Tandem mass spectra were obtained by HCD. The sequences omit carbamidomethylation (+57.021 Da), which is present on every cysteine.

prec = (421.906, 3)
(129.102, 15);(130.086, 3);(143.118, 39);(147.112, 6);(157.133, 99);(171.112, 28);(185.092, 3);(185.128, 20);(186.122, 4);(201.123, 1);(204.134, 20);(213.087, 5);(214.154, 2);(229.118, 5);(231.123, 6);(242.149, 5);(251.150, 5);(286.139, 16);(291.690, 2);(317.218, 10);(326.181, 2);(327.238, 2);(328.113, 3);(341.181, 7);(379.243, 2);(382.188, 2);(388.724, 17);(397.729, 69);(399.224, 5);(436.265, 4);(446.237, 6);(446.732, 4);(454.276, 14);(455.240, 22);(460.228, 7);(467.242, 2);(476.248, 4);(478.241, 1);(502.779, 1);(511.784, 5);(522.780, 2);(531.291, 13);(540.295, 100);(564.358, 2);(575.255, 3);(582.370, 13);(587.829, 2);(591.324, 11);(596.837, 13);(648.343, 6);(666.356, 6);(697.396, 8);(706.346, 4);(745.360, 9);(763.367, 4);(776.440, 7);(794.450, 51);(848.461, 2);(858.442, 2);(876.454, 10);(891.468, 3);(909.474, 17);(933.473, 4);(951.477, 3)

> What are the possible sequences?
{"ALGLDPDKHLGK": "99%"}

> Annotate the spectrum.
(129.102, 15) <y(1)-H2O>;(130.086, 3) <y(1)-NH3>;(143.118, 39) <int LG-CO>;(147.112, 6) <y(1)>;(157.133, 99) <a(2)>;(171.112, 28) <int LG>;(185.092, 3) <int DP-CO>;(185.128, 20) <b(2)>;(186.122, 4) <y(2)-H2O>;(201.123, 1) <int LD-CO>;(204.134, 20) <y(2)>;(213.087, 5) <int DP>;(214.154, 2) <a(3)>;(229.118, 5) <int LD>;(231.123, 6) <unassigned>;(242.149, 5) <b(3)>;(251.150, 5) <int HL>;(286.139, 16) <int GLD>;(291.690, 2) <y(5)²⁺>;(317.218, 10) <y(3)>;(326.181, 2) <unassigned>;(327.238, 2) <unassigned>;(328.113, 3) <int DPD>;(341.181, 7) <int PDK>;(379.243, 2) <int KHL>;(382.188, 2) <unassigned>;(388.724, 17) <y(7)-H2O²⁺>;(397.729, 69) <y(7)²⁺>;(399.224, 5) <int LGLD>;(436.265, 4) <y(4)-H2O>;(446.237, 6) <y(8)-H2O²⁺>;(446.732, 4) <y(8)-NH3²⁺>;(454.276, 14) <y(4)>;(455.240, 22) <y(8)²⁺>;(460.228, 7) <unassigned>;(467.242, 2) <unassigned>;(476.248, 4) <unassigned>;(478.241, 1) <int PDKH>;(502.779, 1) <y(9)-H2O²⁺>;(511.784, 5) <y(9)²⁺>;(522.780, 2) <unassigned>;(531.291, 13) <y(10)-H2O²⁺>;(540.295, 100) <y(10)²⁺>;(564.358, 2) <unassigned>;(575.255, 3) <unassigned>;(582.370, 13) <y(5)>;(587.829, 2) <y(11)-H2O²⁺>;(591.324, 11) <int PDKHL>;(596.837, 13) <y(11)²⁺>;(648.343, 6) <int PDKHLG>;(666.356, 6) <unassigned>;(697.396, 8) <y(6)>;(706.346, 4) <unassigned>;(745.360, 9) <unassigned>;(763.367, 4) <unassigned>;(776.440, 7) <y(7)-H2O>;(794.450, 51) <y(7)>;(848.461, 2) <unassigned>;(858.442, 2) <unassigned>;(876.454, 10) <unassigned>;(891.468, 3) <y(8)-H2O>;(909.474, 17) <y(8)>;(933.473, 4) <unassigned>;(951.477, 3) <unassigned>

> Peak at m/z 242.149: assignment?
It is b(3) at m/z 242.149: the first 3 residues (ALG), charge 1+.

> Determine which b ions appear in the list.
b2 and b3.

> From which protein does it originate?
Diphthine--ammonia ligase (DPH6, Q7L8W6), residues 167 to 178.

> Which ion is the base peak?
The ion y(10)²⁺ accounts for m/z 540.295: the last 10 residues (GLDPDKHLGK), charge 2+.